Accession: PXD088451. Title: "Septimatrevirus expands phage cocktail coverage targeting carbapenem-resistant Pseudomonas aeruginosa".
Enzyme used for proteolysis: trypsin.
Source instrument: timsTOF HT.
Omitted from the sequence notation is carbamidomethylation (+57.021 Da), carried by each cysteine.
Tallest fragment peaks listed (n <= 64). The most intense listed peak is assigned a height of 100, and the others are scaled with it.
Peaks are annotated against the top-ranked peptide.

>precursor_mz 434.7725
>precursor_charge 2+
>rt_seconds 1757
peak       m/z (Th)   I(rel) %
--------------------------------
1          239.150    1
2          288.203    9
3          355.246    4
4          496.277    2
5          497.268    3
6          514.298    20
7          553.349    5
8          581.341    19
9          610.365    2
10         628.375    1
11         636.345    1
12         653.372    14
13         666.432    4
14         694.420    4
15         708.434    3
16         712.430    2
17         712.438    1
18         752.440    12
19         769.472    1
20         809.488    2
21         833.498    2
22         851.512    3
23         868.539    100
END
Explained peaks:
m/z 288.203: y2 +IR
m/z 514.298: y4 +PE
m/z 769.472: y6 +VR
m/z 355.246: b3 +VVR
m/z 581.341: b5 +PE
m/z 694.420: b6 +I
m/z 497.268: y4-NH3
m/z 653.372: y5-NH3
m/z 752.440: y6-NH3
m/z 553.349: a5
m/z 666.432: a6
m/z 868.539: p
Leading candidate: VVRPEIR
ID confidence: fairly confident
Other contenders: none
Precursor mass error: +1.6 ppm; Share of listed intensity explained: 90%; Protein match: Internal (Core) protein (A0A6M4B765); Location: 662-668; Neutral mass: 867.530 Da